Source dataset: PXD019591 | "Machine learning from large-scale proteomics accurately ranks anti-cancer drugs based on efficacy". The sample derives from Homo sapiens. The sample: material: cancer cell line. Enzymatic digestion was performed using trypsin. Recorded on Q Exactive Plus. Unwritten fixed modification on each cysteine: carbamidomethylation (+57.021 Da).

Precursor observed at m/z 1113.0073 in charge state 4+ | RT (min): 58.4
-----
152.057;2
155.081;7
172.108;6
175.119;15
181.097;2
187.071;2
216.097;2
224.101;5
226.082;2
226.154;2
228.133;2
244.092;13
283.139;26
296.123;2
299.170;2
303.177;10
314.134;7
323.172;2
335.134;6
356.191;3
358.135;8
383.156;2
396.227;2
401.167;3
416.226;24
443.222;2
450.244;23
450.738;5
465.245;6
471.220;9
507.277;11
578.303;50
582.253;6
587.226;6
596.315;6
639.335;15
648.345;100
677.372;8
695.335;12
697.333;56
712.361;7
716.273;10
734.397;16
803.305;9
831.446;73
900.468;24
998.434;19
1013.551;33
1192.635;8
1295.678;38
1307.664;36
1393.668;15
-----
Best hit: NENLQLGPLGRDPPQECSTFSPTDSGEEPGQLS[Phospho]PGVQFQR
Match probability: 0.90
Elemental formula: C185H287N54O70PS
Share of listed intensity explained: 90%
Bond coverage: 15 of 39
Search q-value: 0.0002
Protein match: Cyclin-dependent kinase 18 (CDK18, Q07002)
Residues: 42-81
Taxon: Homo sapiens
Precursor neutral mass: 4448.000 Da
Stretches of unproven order: N1-E2, Q5-L6, G7-R11, P13-E28, P29-L32
Peak annotations:
y12-H3PO4++ 648.345
y7+ 831.446
y12++ 697.333
y4+ 578.303
y12-H3PO4+ 1295.678
b12+ 1307.664
y9-H3PO4+ 1013.551
int(PGQ) 283.139
y8-H3PO4+ 900.468
y7++ 416.226
y3+ 450.244
y8+ 998.434
y6+ 734.397
y12+ 1393.668
y1+ 175.119
b2+ 244.092
b6-NH3+ 695.335
y9-H3PO4++ 507.277
y2+ 303.177
b4+ 471.220
b3+ 358.135
b11+ 1192.635
y5+ 677.372
int(PTD) 314.134
int(GP) 155.081
b6+ 712.361
int(PTDSGE) 587.226
b5-NH3+ 582.253
y8-H3PO4++ 450.738
int(SPTD) 401.167
int(NLQ) 356.191
int(PPQ) 323.172
int(GE) 187.071
b2-H2O+ 226.082
int(NL) 228.133
a4+ 443.222
a2+ 216.097
int(PTD-H2O) 296.123
int(QLG) 299.170